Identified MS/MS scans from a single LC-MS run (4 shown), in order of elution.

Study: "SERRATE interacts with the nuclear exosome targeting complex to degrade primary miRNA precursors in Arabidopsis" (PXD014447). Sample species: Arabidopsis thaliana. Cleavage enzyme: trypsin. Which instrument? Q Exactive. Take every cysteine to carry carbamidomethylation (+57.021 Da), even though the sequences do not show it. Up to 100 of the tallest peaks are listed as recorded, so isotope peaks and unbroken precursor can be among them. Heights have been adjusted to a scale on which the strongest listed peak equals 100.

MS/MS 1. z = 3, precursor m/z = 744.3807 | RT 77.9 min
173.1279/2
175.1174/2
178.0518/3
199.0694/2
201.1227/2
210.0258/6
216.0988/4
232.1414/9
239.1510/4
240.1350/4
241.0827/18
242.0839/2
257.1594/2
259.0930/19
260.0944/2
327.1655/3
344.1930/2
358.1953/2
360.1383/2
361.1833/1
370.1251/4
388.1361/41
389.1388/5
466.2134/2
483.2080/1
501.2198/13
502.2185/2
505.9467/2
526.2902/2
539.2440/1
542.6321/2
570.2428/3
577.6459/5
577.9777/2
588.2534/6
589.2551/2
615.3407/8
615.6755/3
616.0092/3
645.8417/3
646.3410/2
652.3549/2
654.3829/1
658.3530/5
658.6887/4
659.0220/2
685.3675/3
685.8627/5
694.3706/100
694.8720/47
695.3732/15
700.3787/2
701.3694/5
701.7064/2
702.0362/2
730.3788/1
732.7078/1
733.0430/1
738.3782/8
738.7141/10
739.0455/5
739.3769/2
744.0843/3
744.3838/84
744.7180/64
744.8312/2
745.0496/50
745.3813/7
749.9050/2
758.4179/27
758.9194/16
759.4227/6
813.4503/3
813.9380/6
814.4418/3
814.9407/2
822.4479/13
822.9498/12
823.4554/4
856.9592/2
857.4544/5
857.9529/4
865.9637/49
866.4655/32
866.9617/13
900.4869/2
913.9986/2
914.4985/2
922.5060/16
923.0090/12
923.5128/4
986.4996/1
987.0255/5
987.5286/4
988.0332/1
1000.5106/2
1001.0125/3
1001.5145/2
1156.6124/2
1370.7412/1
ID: (+42.01)-SEELSQKPSSAQSLSLREGR
Confidence in the match: 99%
Chemical formula: C91H155N29O36
Error: +0.6 ppm
Stretches of unproven order: S9-R17
Peaks accounted for: int(LS-CO) at 173.1279, y1 at 175.1174, int(LS) at 201.1227, int(SQ) at 216.0988, y2 at 232.1414, b2-H2O at 241.0827, b2-H2O M+1 at 242.0839, int(QK) at 257.1594, b2 at 259.0930, b2 M+1 at 260.0944, int(SQK) at 344.1930, a3 at 360.1383, y3 at 361.1833, b3-H2O at 370.1251, b3 at 388.1361, b3 M+1 at 389.1388, b4-H2O at 483.2080, b4 at 501.2198, b4 M+1 at 502.2185, b5-H2O at 570.2428, b5 at 588.2534, b5 M+1 at 589.2551, y17^3 at 615.3407, y17^3 M+1 at 615.6755, y17^3 M+2 at 616.0092, y12^2 at 645.8417, y12^2 M+1 at 646.3410, y18^3 at 658.3530, y18^3 M+1 at 658.6887, y18^3 M+2 at 659.0220, y13-H2O^2 at 685.3675, y13-NH3^2 at 685.8627, y13^2 at 694.3706, y13^2 M+1 at 694.8720, y13^2 M+2 at 695.3732, y6-NH3 at 700.3787, y19^3 at 701.3694, y19^3 M+1 at 701.7064, y19^3 M+2 at 702.0362, prec-H2O^3 at 738.3782, prec-H2O^3 M+1 at 738.7141, prec-H2O^3 M+2 at 739.0455, prec-H2O^3 M+3 at 739.3769, prec^3 at 744.3838, prec^3 M+1 at 744.7180, prec^3 M+2 at 745.0496, prec^3 M+3 at 745.3813, y14-NH3^2 at 749.9050, y14^2 at 758.4179, y14^2 M+1 at 758.9194, y14^2 M+2 at 759.4227, y15-NH3^2 at 813.9380, y15-NH3^2 M+1 at 814.4418, y15-NH3^2 M+2 at 814.9407, y15^2 at 822.4479, y15^2 M+1 at 822.9498, y15^2 M+2 at 823.4554, y16-H2O^2 at 856.9592, y16-NH3^2 at 857.4544, y16-NH3^2 M+1 at 857.9529, y16^2 at 865.9637, y16^2 M+1 at 866.4655, y16^2 M+2 at 866.9617, y8-NH3 at 900.4869, y17-NH3^2 at 913.9986, y17-NH3^2 M+1 at 914.4985, y17^2 at 922.5060, y17^2 M+1 at 923.0090, y17^2 M+2 at 923.5128, y18^2 at 987.0255, y18^2 M+1 at 987.5286, y18^2 M+2 at 988.0332, b18^2 at 1000.5106, b18^2 M+1 at 1001.0125, b18^2 M+2 at 1001.5145

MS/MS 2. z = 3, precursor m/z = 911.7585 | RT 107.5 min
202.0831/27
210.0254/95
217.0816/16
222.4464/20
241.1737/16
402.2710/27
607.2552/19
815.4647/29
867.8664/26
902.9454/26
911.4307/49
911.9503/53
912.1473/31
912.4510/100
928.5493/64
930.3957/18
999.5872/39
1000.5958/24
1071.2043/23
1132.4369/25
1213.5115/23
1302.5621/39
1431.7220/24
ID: NAVYHQGCDSVACSNAAIDQAVAIAK
Confidence in the match: 90%
Chemical formula: C113H181N35O40S2
Error: -4.0 ppm
Stretches of unproven order: N1-C8, D9-S10, V11-A12, C13-A16, D19-V22, A23-K26
Peaks accounted for: int(SN) at 202.0831, y4 at 402.2710, b11-H2O^2 at 607.2552, y8 at 815.4647, b16^2 at 867.8664, y9 at 928.5493, b8 at 930.3957, y10 at 999.5872, y10 M+1 at 1000.5958, b10 at 1132.4369, b11-H2O at 1213.5115, b12 at 1302.5621, y14 at 1431.7220

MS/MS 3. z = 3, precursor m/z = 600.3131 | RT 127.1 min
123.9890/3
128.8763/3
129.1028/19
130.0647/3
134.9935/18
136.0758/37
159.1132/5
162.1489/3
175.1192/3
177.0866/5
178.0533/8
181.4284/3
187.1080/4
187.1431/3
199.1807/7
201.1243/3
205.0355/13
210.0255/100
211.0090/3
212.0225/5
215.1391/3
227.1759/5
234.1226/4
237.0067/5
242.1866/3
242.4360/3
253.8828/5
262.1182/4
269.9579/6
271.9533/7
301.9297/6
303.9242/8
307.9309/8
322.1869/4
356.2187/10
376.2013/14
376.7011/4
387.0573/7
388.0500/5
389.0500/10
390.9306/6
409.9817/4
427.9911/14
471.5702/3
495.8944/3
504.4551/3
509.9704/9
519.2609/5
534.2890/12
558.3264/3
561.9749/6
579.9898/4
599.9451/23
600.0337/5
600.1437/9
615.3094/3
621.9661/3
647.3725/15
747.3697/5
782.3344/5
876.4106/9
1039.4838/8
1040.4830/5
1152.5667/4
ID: NFKEIDEYLLKQTSA
Confidence in the match: 99%
Chemical formula: C81H127N19O27
Error: +1.4 ppm
Stretches of unproven order: N1-F2, K3-E4, I5-D6, K11-T13, S14-A15
Peaks accounted for: immonium Y at 136.0758, y2 at 177.0866, a2 at 234.1226, b2 at 262.1182, b4 at 519.2609, y5 at 534.2890, b5-NH3 at 615.3094, y6 at 647.3725, b6 at 747.3697, b7 at 876.4106, b8 at 1039.4838, b8 M+1 at 1040.4830, b9 at 1152.5667

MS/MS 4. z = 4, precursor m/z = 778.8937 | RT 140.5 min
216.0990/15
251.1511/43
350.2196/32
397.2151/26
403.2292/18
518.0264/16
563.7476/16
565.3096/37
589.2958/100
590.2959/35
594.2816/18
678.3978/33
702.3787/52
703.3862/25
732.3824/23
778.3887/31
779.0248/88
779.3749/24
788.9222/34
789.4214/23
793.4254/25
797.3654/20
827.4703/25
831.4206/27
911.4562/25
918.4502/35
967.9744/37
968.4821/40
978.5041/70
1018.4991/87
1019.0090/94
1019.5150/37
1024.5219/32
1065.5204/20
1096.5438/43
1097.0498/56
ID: LHVTNLDQGVTNEDIRELFSEIGEVER
Confidence in the match: 99%
Chemical formula: C133H214N38O48
Error: -0.5 ppm
Stretches of unproven order: L1-H2, T4-N5, T11-D14, R16-E17, G23-E24, V25-R27
Peaks accounted for: int(TN) at 216.0990, b2 at 251.1511, b3 at 350.2196, b7^2 at 397.2151, y3 at 403.2292, b5 at 565.3096, y5 at 589.2958, y5 M+1 at 590.2959, b6 at 678.3978, y6 at 702.3787, y6 M+1 at 703.3862, y12^2 at 732.3824, y13^2 at 788.9222, y13^2 M+1 at 789.4214, b7 at 793.4254, y7 at 831.4206, y8 at 918.4502, b17^2 at 967.9744, b17^2 M+1 at 968.4821, b9 at 978.5041, y17^2 at 1018.4991, y17^2 M+1 at 1019.0090, y17^2 M+2 at 1019.5150, b18^2 at 1024.5219, y9 at 1065.5204, y19^2 at 1096.5438, y19^2 M+1 at 1097.0498